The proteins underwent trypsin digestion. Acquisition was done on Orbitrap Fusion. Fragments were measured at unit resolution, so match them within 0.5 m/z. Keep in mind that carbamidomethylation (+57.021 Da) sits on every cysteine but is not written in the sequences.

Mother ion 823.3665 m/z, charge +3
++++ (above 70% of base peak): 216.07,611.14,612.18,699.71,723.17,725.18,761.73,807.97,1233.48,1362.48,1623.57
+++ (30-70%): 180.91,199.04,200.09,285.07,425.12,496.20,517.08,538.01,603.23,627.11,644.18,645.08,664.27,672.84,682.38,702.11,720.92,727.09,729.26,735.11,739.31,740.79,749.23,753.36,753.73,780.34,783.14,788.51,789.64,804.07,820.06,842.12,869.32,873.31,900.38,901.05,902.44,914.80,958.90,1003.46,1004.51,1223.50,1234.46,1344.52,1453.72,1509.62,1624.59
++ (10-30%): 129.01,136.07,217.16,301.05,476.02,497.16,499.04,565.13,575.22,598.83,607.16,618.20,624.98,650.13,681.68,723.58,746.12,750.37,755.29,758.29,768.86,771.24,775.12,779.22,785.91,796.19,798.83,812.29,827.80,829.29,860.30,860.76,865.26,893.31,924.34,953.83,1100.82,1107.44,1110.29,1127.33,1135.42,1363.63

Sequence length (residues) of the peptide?
Residue count: 21.

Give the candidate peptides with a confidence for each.
* SQSEGDQINFETETYKDAYSR	99%

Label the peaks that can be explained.
y3 at 425.12, y4 at 496.20, y5 at 611.14, y6 at 739.31, y7 at 902.44, y8 at 1003.46, y10 at 1233.48, y11 at 1362.48, y11^2 at 681.68, y12 at 1509.62, y12^2 at 755.29, y13 at 1623.57, y13^2 at 812.29, y14^2 at 869.32, y19^2 at 1127.33, b2 at 216.07, b11^2 at 618.20, b15^2 at 865.26, imm Y at 136.07, y4 isotope at 497.16, y10 isotope at 1234.46, y11 isotope at 1363.63, y13 isotope at 1624.59

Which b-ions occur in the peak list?
b2, b11 and b15.